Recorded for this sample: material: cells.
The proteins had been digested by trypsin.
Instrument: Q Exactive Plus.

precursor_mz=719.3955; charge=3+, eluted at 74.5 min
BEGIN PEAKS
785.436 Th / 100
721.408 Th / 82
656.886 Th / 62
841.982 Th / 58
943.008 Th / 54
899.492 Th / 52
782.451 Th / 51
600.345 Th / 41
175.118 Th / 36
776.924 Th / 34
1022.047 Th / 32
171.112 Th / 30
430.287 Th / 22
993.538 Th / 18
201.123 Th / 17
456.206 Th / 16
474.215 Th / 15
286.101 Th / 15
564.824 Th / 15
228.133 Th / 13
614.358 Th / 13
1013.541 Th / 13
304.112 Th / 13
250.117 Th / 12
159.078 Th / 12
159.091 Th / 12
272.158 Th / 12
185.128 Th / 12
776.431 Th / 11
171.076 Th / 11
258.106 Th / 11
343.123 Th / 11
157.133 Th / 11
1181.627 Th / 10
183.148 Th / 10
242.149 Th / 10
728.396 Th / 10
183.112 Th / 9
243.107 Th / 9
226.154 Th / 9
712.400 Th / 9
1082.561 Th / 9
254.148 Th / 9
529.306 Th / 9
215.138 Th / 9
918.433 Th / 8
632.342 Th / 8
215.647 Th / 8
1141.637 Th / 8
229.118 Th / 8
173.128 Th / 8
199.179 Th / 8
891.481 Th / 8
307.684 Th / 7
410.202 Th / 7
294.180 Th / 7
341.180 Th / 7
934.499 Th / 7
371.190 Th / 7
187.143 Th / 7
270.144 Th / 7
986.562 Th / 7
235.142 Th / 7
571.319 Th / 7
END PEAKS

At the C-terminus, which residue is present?
Arginine, written R.

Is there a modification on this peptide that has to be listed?
None to report.

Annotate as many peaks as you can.
175.118 is y1 +R, 430.287 is y3 +VR, 215.647 is y3++, 632.342 is y5 +SD, 986.562 is y9, 529.306 is y10++ +A, 564.824 is y11++ +A, 600.345 is y12++ +A, 656.886 is y13++ +L, 721.408 is y14++ +E, 785.436 is y15++ +Q, 841.982 is y16++ +L, 899.492 is y17++ +D, 943.008 is y18++ +S, 993.538 is y19++ +T, 1022.047 is y20++ +G, 171.112 is b2 +LG, 272.158 is b3 +T, 474.215 is b5 +SD, 728.396 is y6-NH3, 712.400 is y14-H2O++, 776.431 is y15-H2O++, 776.924 is y15-NH3++, 934.499 is y18-NH3++, 254.148 is b3-H2O, 341.180 is b4-H2O, 456.206 is b5-H2O, 157.133 is int(LA-CO), 173.128 is int(IS-CO), 183.112 is int(IS-H2O), 185.128 is int(LA), 201.123 is int(IS), 229.118 is int(DL), 242.149 is int(LQ), 258.106 is int(QE), 286.101 is int(TSD-H2O), 304.112 is int(TSD), 371.190 is int(LQE)

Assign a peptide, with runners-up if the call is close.
  LGTSDLQELAAAAAVISDVRR - 0.99

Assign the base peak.
You are looking at y15++ at m/z 785.436, which corresponds to the last 15 residues (QELAAAAAVISDVRR), charge 2+.

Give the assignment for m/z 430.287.
m/z 430.287 = y3; the last 3 residues (VRR), charge 1+.

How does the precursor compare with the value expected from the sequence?
+2.3 ppm, based on a calculated m/z of 719.3938.

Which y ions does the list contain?
y1, y3, y5, y9, y10, y11, y12, y13, y14, y15, y16, y17, y18, y19 and y20.